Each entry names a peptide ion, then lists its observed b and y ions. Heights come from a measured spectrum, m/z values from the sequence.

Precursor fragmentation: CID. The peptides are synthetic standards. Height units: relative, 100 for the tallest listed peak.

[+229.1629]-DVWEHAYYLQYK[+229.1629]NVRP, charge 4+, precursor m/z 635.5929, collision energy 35
m/z 955.5098, I 2, annotation y13++
m/z 896.4464, I 1, annotation b5
m/z 890.9885, I 11, annotation y12++
m/z 842.5410, I 1, annotation y5
m/z 822.4590, I 80, annotation y11++
m/z 808.7670, I 3, annotation b15+++
m/z 786.9404, I 100, annotation y10++
m/z 767.8801, I 3, annotation b10++
m/z 759.3875, I 35, annotation b4
m/z 756.7333, I 4, annotation b14+++
m/z 732.3915, I 10, annotation y15+++
m/z 723.7105, I 2, annotation b13+++
m/z 705.4088, I 38, annotation y9++
m/z 703.8508, I 3, annotation b9++
m/z 699.3687, I 2, annotation y14+++
m/z 685.6962, I 3, annotation b12+++
m/z 647.3087, I 8, annotation b8++
m/z 623.8771, I 10, annotation y8++
m/z 594.3281, I 26, annotation y12+++
m/z 567.3351, I 8, annotation y7++
m/z 565.7770, I 13, annotation b7++
m/z 548.6417, I 2, annotation y11+++
m/z 503.3058, I 4, annotation y6++
m/z 485.2831, I 4, annotation y4
m/z 484.2454, I 31, annotation b6++
m/z 470.6083, I 4, annotation y9+++
m/z 448.7268, I 43, annotation b5++
m/z 444.2656, I 8, annotation b2
m/z 421.7741, I 1, annotation y5++
m/z 416.2538, I 3, annotation y8+++
m/z 345.1971, I 7, annotation b1

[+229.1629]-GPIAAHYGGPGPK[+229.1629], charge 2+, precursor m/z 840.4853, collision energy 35
m/z 1393.7789, I 12, annotation y12
m/z 1304.6949, I 5, annotation b12
m/z 1296.7262, I 2, annotation y11
m/z 1207.6421, I 22, annotation b11
m/z 1183.6421, I 27, annotation y10
m/z 1150.6206, I 4, annotation b10
m/z 1112.6050, I 51, annotation y9
m/z 1053.5679, I 58, annotation b9
m/z 1041.5679, I 83, annotation y8
m/z 996.5464, I 35, annotation b8
m/z 939.5250, I 58, annotation b7
m/z 904.5090, I 83, annotation y7
m/z 776.4617, I 89, annotation b6
m/z 741.4457, I 100, annotation y6
m/z 697.3931, I 47, annotation y12++
m/z 684.4242, I 52, annotation y5
m/z 652.8511, I 9, annotation b12++
m/z 648.8668, I 6, annotation y11++
m/z 639.4027, I 78, annotation b5
m/z 627.4027, I 83, annotation y4
m/z 604.3247, I 7, annotation b11++
m/z 592.3247, I 3, annotation y10++
m/z 575.8140, I 3, annotation b10++
m/z 568.3656, I 82, annotation b4
m/z 556.8062, I 1, annotation y9++
m/z 530.3500, I 12, annotation y3
m/z 527.2876, I 3, annotation b9++
m/z 521.2876, I 1, annotation y8++
m/z 498.7769, I 7, annotation b8++
m/z 497.3285, I 38, annotation b3
m/z 473.3285, I 42, annotation y2
m/z 470.2661, I 4, annotation b7++
m/z 388.7345, I 2, annotation b6++
m/z 384.2444, I 6, annotation b2
m/z 376.2757, I 16, annotation y1
m/z 371.2265, I 5, annotation y6++
m/z 287.1917, I 10, annotation b1

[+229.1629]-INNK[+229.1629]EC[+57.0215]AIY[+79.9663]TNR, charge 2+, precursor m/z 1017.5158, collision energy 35
m/z 1859.9127, I 3, annotation b11
m/z 1691.7773, I 1, annotation y11
m/z 1644.8221, I 2, annotation b9
m/z 1401.7925, I 6, annotation b8
m/z 1288.7084, I 4, annotation b7
m/z 1217.6713, I 2, annotation b6
m/z 1106.4336, I 2, annotation y8
m/z 1057.6406, I 11, annotation b5
m/z 977.3911, I 100, annotation y7
m/z 930.4600, I 8, annotation b11++
m/z 928.5980, I 8, annotation b4
m/z 873.4385, I 1, annotation b10++
m/z 846.3923, I 8, annotation y11++
m/z 822.9147, I 2, annotation b9++
m/z 817.3604, I 5, annotation y6
m/z 789.3708, I 3, annotation y10++
m/z 746.3233, I 2, annotation y5
m/z 732.3494, I 1, annotation y9++
m/z 701.3998, I 2, annotation b8++
m/z 633.2392, I 4, annotation y4
m/z 571.3401, I 3, annotation b3
m/z 553.7205, I 1, annotation y8++
m/z 457.2972, I 2, annotation b2
m/z 390.2096, I 1, annotation y3
m/z 343.2543, I 3, annotation b1

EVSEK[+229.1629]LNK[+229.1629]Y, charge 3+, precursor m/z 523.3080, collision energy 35
m/z 802.4508, I 4, annotation b5
m/z 766.4661, I 34, annotation y4
m/z 719.9371, I 2, annotation y8++
m/z 693.9215, I 26, annotation b8++
m/z 670.4030, I 100, annotation y7++
m/z 653.3820, I 96, annotation y3
m/z 626.8869, I 21, annotation y6++
m/z 562.3656, I 30, annotation y5++
m/z 539.3391, I 77, annotation y2
m/z 515.2925, I 38, annotation b7++
m/z 458.2711, I 38, annotation b6++
m/z 445.1929, I 11, annotation b4
m/z 401.7290, I 32, annotation b5++
m/z 383.7367, I 30, annotation y4++
m/z 327.1946, I 6, annotation y3++
m/z 316.1503, I 2, annotation b3
m/z 229.1183, I 11, annotation b2
m/z 182.0812, I 21, annotation y1

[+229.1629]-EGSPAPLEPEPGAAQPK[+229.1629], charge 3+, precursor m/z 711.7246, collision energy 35
m/z 1533.8474, I 1, annotation y13
m/z 1532.7794, I 1, annotation b14
m/z 1236.6310, I 33, annotation b10
m/z 1123.6309, I 13, annotation y9
m/z 1026.5781, I 2, annotation y8
m/z 1010.5356, I 71, annotation b8
m/z 897.5355, I 23, annotation y7
m/z 887.9805, I 3, annotation y16++
m/z 881.4930, I 12, annotation b7
m/z 800.4828, I 1, annotation y6
m/z 768.4089, I 9, annotation b6
m/z 743.4613, I 3, annotation y5
m/z 683.3824, I 4, annotation y11++
m/z 672.4242, I 32, annotation y4
m/z 671.3562, I 36, annotation b5
m/z 626.8404, I 6, annotation y10++
m/z 601.3871, I 30, annotation y3
m/z 562.3191, I 67, annotation y9++
m/z 503.2663, I 5, annotation b3
m/z 473.3285, I 100, annotation y2
m/z 449.2714, I 59, annotation y7++
m/z 376.2757, I 6, annotation y1
m/z 301.1972, I 3, annotation y3++

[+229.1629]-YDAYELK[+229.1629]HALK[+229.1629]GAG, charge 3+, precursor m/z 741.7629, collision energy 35
m/z 1478.8044, I 2, annotation b8
m/z 1341.7455, I 3, annotation b7
m/z 1239.7937, I 2, annotation y8
m/z 1010.5954, I 2, annotation b11++
m/z 984.4876, I 11, annotation b6
m/z 916.0275, I 15, annotation y13++
m/z 882.5359, I 37, annotation y7
m/z 871.4035, I 27, annotation b5
m/z 858.5141, I 80, annotation y12++
m/z 831.9664, I 22, annotation b10++
m/z 822.9955, I 13, annotation y11++
m/z 775.4244, I 33, annotation b9++
m/z 745.4769, I 14, annotation y6
m/z 742.3609, I 2, annotation b4
m/z 676.9426, I 29, annotation y9++
m/z 674.4398, I 100, annotation y5
m/z 671.3764, I 49, annotation b7++
m/z 620.4005, I 19, annotation y8++
m/z 579.2976, I 12, annotation b3
m/z 561.3558, I 23, annotation y4
m/z 508.2605, I 48, annotation b2
m/z 441.7716, I 5, annotation y7++
m/z 393.2336, I 8, annotation b1

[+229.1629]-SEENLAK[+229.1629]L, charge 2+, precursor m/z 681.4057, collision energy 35
m/z 1045.6091, I 16, annotation y7
m/z 916.5665, I 49, annotation y6
m/z 873.4515, I 49, annotation b6
m/z 802.4144, I 60, annotation b5
m/z 787.5239, I 67, annotation y5
m/z 689.3303, I 48, annotation b4
m/z 575.2874, I 98, annotation b3
m/z 560.3969, I 100, annotation y3
m/z 523.3082, I 7, annotation y7++
m/z 489.3598, I 81, annotation y2
m/z 446.2448, I 94, annotation b2
m/z 317.2022, I 34, annotation b1

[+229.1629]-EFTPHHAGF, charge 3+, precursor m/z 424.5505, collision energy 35
m/z 841.4406, I 9, annotation b5
m/z 665.3154, I 44, annotation y6
m/z 607.3289, I 38, annotation b3
m/z 568.2626, I 15, annotation y5
m/z 553.7827, I 100, annotation b8++
m/z 525.2719, I 48, annotation b7++
m/z 506.2812, I 46, annotation b2
m/z 489.7534, I 56, annotation b6++
m/z 457.2194, I 5, annotation y8++
m/z 431.2037, I 6, annotation y4
m/z 383.6852, I 10, annotation y7++
m/z 359.2128, I 19, annotation b1
m/z 333.1613, I 71, annotation y6++
m/z 294.1448, I 10, annotation y3
m/z 284.6350, I 2, annotation y5++
m/z 223.1077, I 19, annotation y2
m/z 166.0863, I 44, annotation y1

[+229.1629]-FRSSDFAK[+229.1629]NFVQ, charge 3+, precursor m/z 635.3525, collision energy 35
m/z 1082.6196, I 19, annotation y7
m/z 1040.5363, I 3, annotation b7
m/z 935.5512, I 3, annotation y6
m/z 879.4906, I 46, annotation b11++
m/z 864.5141, I 8, annotation y5
m/z 829.9564, I 49, annotation b10++
m/z 822.4307, I 14, annotation b5
m/z 764.4095, I 6, annotation y11++
m/z 756.4222, I 14, annotation b9++
m/z 707.4038, I 3, annotation b4
m/z 699.4007, I 11, annotation b8++
m/z 620.3718, I 28, annotation b3
m/z 599.3269, I 8, annotation y8++
m/z 541.8134, I 3, annotation y7++
m/z 533.3397, I 3, annotation b2
m/z 520.7718, I 6, annotation b7++
m/z 507.2562, I 4, annotation y4
m/z 485.2532, I 4, annotation b6++
m/z 468.2792, I 1, annotation y6++
m/z 411.7190, I 100, annotation b5++
m/z 377.2386, I 1, annotation b1
m/z 354.2055, I 1, annotation b4++
m/z 310.6895, I 1, annotation b3++
m/z 246.1448, I 3, annotation y2

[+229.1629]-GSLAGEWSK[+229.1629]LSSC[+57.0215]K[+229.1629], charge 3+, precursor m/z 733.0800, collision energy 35
m/z 1487.8622, I 5, annotation b10
m/z 1267.7444, I 5, annotation y7
m/z 1180.7124, I 5, annotation y6
m/z 1017.5203, I 10, annotation b8
m/z 956.0242, I 14, annotation y13++
m/z 930.4882, I 12, annotation b7
m/z 912.5081, I 21, annotation y12++
m/z 911.4821, I 19, annotation b13++
m/z 855.9661, I 36, annotation y11++
m/z 831.4668, I 7, annotation b12++
m/z 823.4545, I 38, annotation y5
m/z 820.4475, I 36, annotation y10++
m/z 791.9368, I 7, annotation y9++
m/z 787.9507, I 21, annotation b11++
m/z 744.4089, I 74, annotation b6
m/z 710.3704, I 100, annotation y4
m/z 687.8927, I 95, annotation b9++
m/z 634.3759, I 24, annotation y7++
m/z 623.3384, I 31, annotation y3
m/z 615.3663, I 12, annotation b5
m/z 590.8599, I 14, annotation y6++
m/z 558.3448, I 19, annotation b4
m/z 536.3064, I 12, annotation y2
m/z 487.3078, I 21, annotation b3
m/z 376.2757, I 38, annotation y1
m/z 374.2237, I 7, annotation b2
m/z 287.1917, I 7, annotation b1

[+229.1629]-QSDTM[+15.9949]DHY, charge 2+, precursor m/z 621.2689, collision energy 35
m/z 1060.4567, I 1, annotation b7
m/z 923.3978, I 53, annotation b6
m/z 884.3091, I 6, annotation y7
m/z 808.3708, I 13, annotation b5
m/z 797.2770, I 1, annotation y6
m/z 682.2501, I 43, annotation y5
m/z 661.3354, I 7, annotation b4
m/z 581.2025, I 34, annotation y4
m/z 560.2878, I 74, annotation b3
m/z 530.7320, I 100, annotation b7++
m/z 445.2608, I 3, annotation b2
m/z 434.1670, I 6, annotation y3
m/z 399.1422, I 4, annotation y6++
m/z 358.2288, I 6, annotation b1
m/z 319.1401, I 26, annotation y2

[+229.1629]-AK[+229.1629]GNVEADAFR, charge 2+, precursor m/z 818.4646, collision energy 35
m/z 1461.8102, I 15, annotation b10
m/z 1335.7218, I 6, annotation y10
m/z 1314.7418, I 5, annotation b9
m/z 1243.7047, I 100, annotation b8
m/z 1128.6777, I 10, annotation b7
m/z 1057.6406, I 39, annotation b6
m/z 978.4639, I 15, annotation y9
m/z 928.5980, I 9, annotation b5
m/z 921.4424, I 3, annotation y8
m/z 829.5296, I 7, annotation b4
m/z 807.3995, I 3, annotation y7
m/z 731.4088, I 21, annotation b10++
m/z 715.4867, I 5, annotation b3
m/z 708.3311, I 7, annotation y6
m/z 668.3646, I 11, annotation y10++
m/z 658.4652, I 22, annotation b2
m/z 657.8745, I 26, annotation b9++
m/z 622.3560, I 65, annotation b8++
m/z 579.2885, I 31, annotation y5
m/z 564.8425, I 6, annotation b7++
m/z 529.3240, I 12, annotation b6++
m/z 508.2514, I 5, annotation y4
m/z 464.8026, I 2, annotation b5++
m/z 393.2245, I 68, annotation y3
m/z 322.1874, I 1, annotation y2
m/z 301.2073, I 2, annotation b1

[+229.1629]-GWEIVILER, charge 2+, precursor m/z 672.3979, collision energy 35
m/z 1169.6768, I 43, annotation b8
m/z 1057.6040, I 18, annotation y8
m/z 1040.6342, I 29, annotation b7
m/z 927.5501, I 74, annotation b6
m/z 871.5247, I 25, annotation y7
m/z 814.4661, I 100, annotation b5
m/z 742.4822, I 45, annotation y6
m/z 715.3976, I 65, annotation b4
m/z 629.3981, I 36, annotation y5
m/z 602.3136, I 63, annotation b3
m/z 530.3297, I 11, annotation y4
m/z 529.3057, I 2, annotation y8++
m/z 473.2710, I 19, annotation b2
m/z 417.2456, I 8, annotation y3
m/z 371.7447, I 1, annotation y6++
m/z 315.2027, I 2, annotation y5++
m/z 304.1616, I 4, annotation y2
m/z 287.1917, I 23, annotation b1

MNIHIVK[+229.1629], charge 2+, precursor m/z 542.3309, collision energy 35
m/z 838.5712, I 1, annotation y5
m/z 725.4871, I 22, annotation y4
m/z 708.3862, I 15, annotation b6
m/z 609.3177, I 50, annotation b5
m/z 588.4282, I 44, annotation y3
m/z 496.2337, I 32, annotation b4
m/z 476.8107, I 21, annotation y6++
m/z 475.3441, I 100, annotation y2
m/z 419.7892, I 14, annotation y5++
m/z 376.2757, I 39, annotation y1
m/z 363.2472, I 42, annotation y4++
m/z 359.1747, I 4, annotation b3
m/z 248.6205, I 3, annotation b4++
m/z 246.0907, I 8, annotation b2